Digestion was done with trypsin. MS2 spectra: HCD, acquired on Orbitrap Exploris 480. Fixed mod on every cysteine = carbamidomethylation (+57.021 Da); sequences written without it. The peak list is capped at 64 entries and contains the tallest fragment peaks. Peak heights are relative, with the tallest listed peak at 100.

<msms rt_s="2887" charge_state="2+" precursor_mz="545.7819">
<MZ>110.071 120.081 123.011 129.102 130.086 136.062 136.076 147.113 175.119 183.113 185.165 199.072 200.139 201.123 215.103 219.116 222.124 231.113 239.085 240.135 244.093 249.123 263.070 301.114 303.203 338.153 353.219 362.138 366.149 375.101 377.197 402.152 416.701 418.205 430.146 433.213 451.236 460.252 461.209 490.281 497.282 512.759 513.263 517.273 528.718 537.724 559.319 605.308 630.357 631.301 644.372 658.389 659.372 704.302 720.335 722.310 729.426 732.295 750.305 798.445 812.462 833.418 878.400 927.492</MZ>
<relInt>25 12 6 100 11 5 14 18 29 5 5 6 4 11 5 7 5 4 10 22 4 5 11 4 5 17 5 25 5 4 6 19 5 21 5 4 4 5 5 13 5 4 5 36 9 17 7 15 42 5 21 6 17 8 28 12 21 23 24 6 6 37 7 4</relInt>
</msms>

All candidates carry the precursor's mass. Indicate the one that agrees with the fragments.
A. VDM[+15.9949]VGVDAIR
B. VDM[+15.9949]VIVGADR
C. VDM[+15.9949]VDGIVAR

B (VDM[+15.9949]VIVGADR).

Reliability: 99%
Ion assignments:
175.119 → y1
215.103 → b2
244.093 → internal GAD
362.138 → b3
418.205 → y4
433.213 → a4
461.209 → b4
517.273 → y5
630.357 → y6
729.426 → y7
812.462 → y8-CH4SO
927.492 → y9-CH4SO